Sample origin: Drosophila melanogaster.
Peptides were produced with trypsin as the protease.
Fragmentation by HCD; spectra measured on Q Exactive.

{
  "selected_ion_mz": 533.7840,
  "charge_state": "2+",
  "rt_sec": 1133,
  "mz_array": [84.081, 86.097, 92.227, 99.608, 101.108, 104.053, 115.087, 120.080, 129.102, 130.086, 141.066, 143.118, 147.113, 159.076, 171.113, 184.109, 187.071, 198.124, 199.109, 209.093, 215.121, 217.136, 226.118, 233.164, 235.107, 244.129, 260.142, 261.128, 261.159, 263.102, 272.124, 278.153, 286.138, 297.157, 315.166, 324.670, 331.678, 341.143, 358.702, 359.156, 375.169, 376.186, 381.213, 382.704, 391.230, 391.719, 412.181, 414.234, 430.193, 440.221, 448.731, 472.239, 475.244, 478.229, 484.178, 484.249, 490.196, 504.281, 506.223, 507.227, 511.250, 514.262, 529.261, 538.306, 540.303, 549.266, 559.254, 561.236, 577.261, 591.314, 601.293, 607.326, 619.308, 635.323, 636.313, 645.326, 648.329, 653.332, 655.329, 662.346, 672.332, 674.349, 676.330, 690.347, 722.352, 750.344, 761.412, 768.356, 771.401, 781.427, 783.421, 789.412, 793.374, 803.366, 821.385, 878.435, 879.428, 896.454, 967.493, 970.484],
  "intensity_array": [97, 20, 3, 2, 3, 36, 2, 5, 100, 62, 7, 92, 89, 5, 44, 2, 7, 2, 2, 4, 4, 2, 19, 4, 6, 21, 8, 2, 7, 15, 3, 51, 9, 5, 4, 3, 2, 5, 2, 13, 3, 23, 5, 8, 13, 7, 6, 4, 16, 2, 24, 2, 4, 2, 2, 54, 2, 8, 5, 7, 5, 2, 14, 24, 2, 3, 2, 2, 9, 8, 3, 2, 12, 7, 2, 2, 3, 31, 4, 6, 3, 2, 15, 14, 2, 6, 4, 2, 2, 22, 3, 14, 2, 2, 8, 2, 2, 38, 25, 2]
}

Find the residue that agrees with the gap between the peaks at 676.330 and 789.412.
The difference is 113.082, which corresponds to leucine or isoleucine (L/I), residue mass 113.084.

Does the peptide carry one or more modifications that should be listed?
The answer is no.

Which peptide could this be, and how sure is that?
VADKDFLMK [0.99]

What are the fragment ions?
imm. K-NH3 = 84.08; imm. L/I = 86.10; imm. K = 101.11; imm. M = 104.05; imm. F = 120.08; y1-H2O = 129.10; y1-NH3 = 130.09; a2 = 143.12; y1 = 147.11; int(AD-CO) = 159.08; b2 = 171.11; int(AD) = 187.07; b4-NH3(2+) = 199.11; int(FL-CO) = 233.16; int(DF-CO) = 235.11; int(DK) = 244.13; y2-H2O = 260.14; y2-NH3 = 261.13; int(FL) = 261.16; int(DF) = 263.10; y2 = 278.15; b3 = 286.14; int(ADK) = 315.17; int(DKD) = 359.16; int(DFL) = 376.19; y6-NH3(2+) = 382.70; b4 = 414.23; int(ADKD) = 430.19; y7-NH3(2+) = 440.22; y7(2+) = 448.73; y8-H2O(2+) = 475.24; y8(2+) = 484.25; int(KDFL) = 504.28; int(DKDF) = 506.22; int(DFLM) = 507.23; b5-H2O = 511.25; b5 = 529.26; y4 = 538.31; y5-H2O = 635.32; y5 = 653.33; b6 = 676.33; b7-H2O = 771.40; y6 = 781.43; b7 = 789.41; y7-H2O = 878.44; y7-NH3 = 879.43; y7 = 896.45; y8 = 967.49

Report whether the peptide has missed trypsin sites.
Yes; the enzyme missed 1, after K4.

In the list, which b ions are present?
b2, b3, b4, b5, b6 and b7.

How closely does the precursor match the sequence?
Compared with the calculated m/z (533.7837), the error amounts to +0.5 ppm.